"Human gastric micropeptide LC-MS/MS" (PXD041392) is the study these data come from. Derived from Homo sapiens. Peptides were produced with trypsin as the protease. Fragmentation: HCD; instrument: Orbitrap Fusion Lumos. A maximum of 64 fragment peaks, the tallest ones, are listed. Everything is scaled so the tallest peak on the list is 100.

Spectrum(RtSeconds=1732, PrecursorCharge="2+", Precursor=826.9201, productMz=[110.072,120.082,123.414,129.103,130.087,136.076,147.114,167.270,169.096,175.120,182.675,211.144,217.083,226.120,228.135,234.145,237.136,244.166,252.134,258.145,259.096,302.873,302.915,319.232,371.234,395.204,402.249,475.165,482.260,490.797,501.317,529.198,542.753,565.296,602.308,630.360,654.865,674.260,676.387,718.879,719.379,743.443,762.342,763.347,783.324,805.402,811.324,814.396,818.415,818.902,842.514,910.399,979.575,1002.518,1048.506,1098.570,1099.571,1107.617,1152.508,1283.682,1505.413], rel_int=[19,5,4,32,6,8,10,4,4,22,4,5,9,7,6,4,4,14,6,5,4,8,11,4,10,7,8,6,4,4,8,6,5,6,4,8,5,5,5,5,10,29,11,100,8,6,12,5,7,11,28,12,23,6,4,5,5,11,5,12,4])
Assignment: TDEEAQHVLEVVQR
Probability correct: 0.99
Other possibilities: n/a
Mods: none
Intensity explained: 37%
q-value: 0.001
From protein: Melanophilin (MLPH, Q9BV36)
Residues: 11-24
Organism: Homo sapiens
Neutral mass: 1651.826 Da
Termini: one end was not made by the enzyme
Stretches of unproven order: T1-D2, V12-Q13
Fragment matches: 175.120 = y(1), 402.249 = y(3), 501.317 = y(4), 630.360 = y(5), 743.443 = y(6), 842.514 = y(7), 979.575 = y(8), 1107.617 = y(9), 718.879 = y(12)++, 217.083 = b(2), 475.165 = b(4), 674.260 = b(6), 811.324 = b(7), 910.399 = b(8), 1152.508 = b(10), 783.324 = a(7), 818.415 = precursor-NH3++, 110.072 = Imm-H